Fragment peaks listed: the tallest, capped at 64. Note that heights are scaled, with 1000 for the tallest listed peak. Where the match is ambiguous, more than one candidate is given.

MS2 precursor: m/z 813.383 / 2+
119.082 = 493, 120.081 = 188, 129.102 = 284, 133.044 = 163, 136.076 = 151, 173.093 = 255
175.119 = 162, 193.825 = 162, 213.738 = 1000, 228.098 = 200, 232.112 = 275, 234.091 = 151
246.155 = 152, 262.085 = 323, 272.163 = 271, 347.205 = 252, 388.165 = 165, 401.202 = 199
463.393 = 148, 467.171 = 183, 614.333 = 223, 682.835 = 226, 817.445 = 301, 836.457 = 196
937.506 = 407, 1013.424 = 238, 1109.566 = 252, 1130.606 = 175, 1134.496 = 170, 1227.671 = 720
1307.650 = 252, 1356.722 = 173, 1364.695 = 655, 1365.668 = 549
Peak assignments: {"1364.695": "y12", "937.506": "y8", "262.085": "b2", "347.205": "y3", "1109.566": "y9", "1307.650": "y11", "682.835": "y12^2", "836.457": "y7", "120.081": "F immonium", "133.044": "C(cam) immonium", "175.119": "y1", "246.155": "y2", "234.091": "a2"}
Putative IDs: {"TC[Carbamidomethyl]GPTD[Carbamidomethyl]TQFTITAR": "very likely"}
Mods: carbamidomethylation on C2 and carbamidomethylation on D6
Chemical formula: C67H108N20O25S
Calculated mass: 1624.7515 Da
Matched intensity: 35%
Bond coverage: 8 of 13
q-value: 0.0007
From protein: MAM and LDL-receptor class A domain-containing protein 1 isoform X1 (wu:fb63a08, A0AC58HW96)
Location: 620-633

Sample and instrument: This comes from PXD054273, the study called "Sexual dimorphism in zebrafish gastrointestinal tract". The sample analysed here came from Danio rerio. Peptides were generated by digestion with trypsin. MS/MS on Q Exactive HF, fragmentation by HCD.